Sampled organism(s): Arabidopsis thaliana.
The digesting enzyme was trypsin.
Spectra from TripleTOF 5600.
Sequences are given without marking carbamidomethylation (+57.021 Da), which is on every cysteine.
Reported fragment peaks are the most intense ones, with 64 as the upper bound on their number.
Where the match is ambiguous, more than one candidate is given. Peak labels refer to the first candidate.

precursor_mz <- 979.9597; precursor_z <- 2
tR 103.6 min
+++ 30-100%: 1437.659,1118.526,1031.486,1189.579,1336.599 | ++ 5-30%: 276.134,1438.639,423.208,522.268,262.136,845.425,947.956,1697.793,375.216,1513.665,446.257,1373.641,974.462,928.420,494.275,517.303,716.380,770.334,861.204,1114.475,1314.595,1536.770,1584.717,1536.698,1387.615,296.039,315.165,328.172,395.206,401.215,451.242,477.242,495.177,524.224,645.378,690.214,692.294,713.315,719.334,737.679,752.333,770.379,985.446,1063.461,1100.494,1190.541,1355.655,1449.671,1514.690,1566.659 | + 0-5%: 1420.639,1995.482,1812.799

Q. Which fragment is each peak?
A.
m/z 262.136: y2 +DK
m/z 446.257: y4 +AI
m/z 517.303: y5 +A
m/z 716.380: y7 +AQ
m/z 845.425: y8 +E
m/z 974.462: y9 +E
m/z 1031.486: y10 +G
m/z 1118.526: y11 +S
m/z 1189.579: y12 +A
m/z 1336.599: y13 +M(+15.99)
m/z 1437.659: y14 +T
m/z 719.334: y14++
m/z 1536.698: y15 +V
m/z 276.134: b3 +GFA
m/z 423.208: b4 +F
m/z 522.268: b5 +V
m/z 928.420: b9
m/z 985.446: b10 +G
m/z 1114.475: b11 +E
m/z 1513.665: b15
m/z 1584.717: b16 +A
m/z 1697.793: b17 +I
m/z 1812.799: b18 +D
m/z 1373.641: y14-CH4SO
m/z 1420.639: y14-NH3
m/z 752.333: b7-H2O
m/z 1566.659: b16-H2O
m/z 395.206: a4
m/z 494.275: a5
m/z 947.956: p-CH4SO++

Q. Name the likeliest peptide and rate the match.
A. GFAFVTM(+15.99)ASGEEAQAAIDK - 99%

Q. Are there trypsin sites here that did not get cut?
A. None were missed.

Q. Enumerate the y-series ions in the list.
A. y2, y4, y5, y7, y8, y9, y10, y11, y12, y13, y14 and y15.

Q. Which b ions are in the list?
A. b3, b4, b5, b9, b10, b11, b15, b16, b17 and b18.